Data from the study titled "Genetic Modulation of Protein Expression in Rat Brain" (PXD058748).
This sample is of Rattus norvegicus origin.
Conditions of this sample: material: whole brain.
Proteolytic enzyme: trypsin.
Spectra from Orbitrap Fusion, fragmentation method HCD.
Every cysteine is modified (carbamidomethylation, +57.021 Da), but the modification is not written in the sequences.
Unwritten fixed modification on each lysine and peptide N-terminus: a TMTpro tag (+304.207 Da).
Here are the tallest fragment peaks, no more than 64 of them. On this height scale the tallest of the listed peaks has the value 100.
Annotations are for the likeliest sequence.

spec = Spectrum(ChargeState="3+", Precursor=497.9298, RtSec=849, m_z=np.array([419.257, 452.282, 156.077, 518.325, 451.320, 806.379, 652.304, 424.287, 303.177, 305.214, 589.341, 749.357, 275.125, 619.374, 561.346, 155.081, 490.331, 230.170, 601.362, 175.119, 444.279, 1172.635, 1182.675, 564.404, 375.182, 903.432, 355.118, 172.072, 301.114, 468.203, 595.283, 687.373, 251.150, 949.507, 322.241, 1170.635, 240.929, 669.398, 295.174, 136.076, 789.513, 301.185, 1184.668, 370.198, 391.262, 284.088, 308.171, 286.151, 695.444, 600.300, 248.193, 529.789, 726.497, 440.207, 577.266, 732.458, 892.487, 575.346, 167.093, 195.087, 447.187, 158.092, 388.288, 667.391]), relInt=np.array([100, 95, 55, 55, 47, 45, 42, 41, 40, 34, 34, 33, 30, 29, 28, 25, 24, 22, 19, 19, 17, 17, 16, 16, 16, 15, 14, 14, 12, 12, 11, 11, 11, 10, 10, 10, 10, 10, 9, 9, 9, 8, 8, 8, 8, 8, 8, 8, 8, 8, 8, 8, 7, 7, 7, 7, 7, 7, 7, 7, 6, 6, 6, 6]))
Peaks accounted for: 175.119 y(1) +R, 303.177 y(2) +Q, 595.283 y(4) +YE, 652.304 y(5) +G, 749.357 y(6) +P, 375.182 y(6)++, 806.379 y(7) +G, 903.432 y(8) +P, 452.282 b(1) +F, 589.341 b(2) +H, 295.174 b(2)++, 158.092 y(1)-NH3, 286.151 y(2)-NH3, 577.266 y(4)-H2O, 424.287 a(1), 561.346 a(2), 447.187 internal PGYE, 136.076 Y immonium, 305.214 intact tag
Best match: FHPGPGYEQR - good
Mods: only the fixed ones | Formula: C62[13C]7H99N17[15N]2O18 | Calculated mass: 1490.7591 Da | Error: +5.7 ppm | Share of listed intensity explained: 40% | Cleavages seen: 8 of 9 | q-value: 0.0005 | Protein match: Prostaglandin F2 receptor negative regulator (Ptgfrn, Q62786) | Protein's organism: Rattus norvegicus | Order not shown by the fragments: Y7-E8